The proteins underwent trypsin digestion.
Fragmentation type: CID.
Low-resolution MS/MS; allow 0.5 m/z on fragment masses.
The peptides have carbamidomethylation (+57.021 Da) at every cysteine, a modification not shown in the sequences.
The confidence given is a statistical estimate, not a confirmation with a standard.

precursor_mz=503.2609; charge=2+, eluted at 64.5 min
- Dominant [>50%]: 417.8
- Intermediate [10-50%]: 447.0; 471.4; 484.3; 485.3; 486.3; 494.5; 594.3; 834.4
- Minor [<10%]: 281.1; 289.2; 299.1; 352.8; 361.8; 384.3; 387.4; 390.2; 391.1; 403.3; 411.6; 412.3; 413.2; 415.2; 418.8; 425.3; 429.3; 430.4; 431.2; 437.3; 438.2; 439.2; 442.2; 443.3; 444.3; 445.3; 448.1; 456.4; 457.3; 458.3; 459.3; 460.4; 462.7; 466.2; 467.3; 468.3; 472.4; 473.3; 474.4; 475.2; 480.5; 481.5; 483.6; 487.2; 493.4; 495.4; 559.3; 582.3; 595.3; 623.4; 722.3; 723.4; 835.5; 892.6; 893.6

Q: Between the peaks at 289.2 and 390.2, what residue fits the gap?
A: Gap of 101.0 observed, consistent with residue mass 101.0 for threonine (T).

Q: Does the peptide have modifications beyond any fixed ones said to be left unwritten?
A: Yes. Mods: oxidation on M5.

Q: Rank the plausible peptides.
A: IGLQM(ox)GTNR [0.99]

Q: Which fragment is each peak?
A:
mz,ion
289.2,y2
390.2,y3
412.3,b4
429.3,y4-H2O
447.0,y8++
494.5,p-H2O++
559.3,b5
594.3,y5
595.3,y5 isotope
722.3,y6
723.4,y6 isotope